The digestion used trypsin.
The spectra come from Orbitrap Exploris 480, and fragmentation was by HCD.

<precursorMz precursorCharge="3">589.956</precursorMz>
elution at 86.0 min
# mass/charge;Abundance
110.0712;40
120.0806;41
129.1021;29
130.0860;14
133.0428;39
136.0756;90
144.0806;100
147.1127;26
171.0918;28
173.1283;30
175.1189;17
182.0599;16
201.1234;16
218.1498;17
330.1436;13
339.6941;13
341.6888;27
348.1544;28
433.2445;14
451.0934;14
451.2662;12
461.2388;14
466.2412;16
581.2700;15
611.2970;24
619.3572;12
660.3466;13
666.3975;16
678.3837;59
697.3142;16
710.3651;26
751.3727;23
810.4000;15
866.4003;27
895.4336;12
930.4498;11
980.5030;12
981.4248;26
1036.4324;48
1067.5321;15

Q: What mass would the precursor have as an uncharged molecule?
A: 1766.846 Da, the result of (m/z minus 1.00728) times 3.

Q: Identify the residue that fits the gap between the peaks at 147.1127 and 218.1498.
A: The match is alanine (A): gap 71.0371, residue mass 71.0371.

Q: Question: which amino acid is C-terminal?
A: That is lysine (K).

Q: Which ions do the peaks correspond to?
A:
- 147.1127: y1
- 218.1498: y2
- 678.3837: y6
- 339.6941: y6++
- 895.4336: y8
- 201.1234: b2
- 451.2662: b4
- 611.2970: b5
- 710.3651: b6
- 930.4498: b8
- 129.1021: y1-H2O
- 130.0860: y1-NH3
- 173.1283: a2
- 330.1436: PSY-H2O internal
- 348.1544: PSY internal
- 461.2388: PSYI internal
- 110.0712: immonium H
- 133.0428: immonium C(cam)
- 136.0756: immonium Y

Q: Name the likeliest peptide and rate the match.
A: SLLHC[Carbamidomethyl]VYGC[Carbamidomethyl]PSYIAK
How sure: 0.99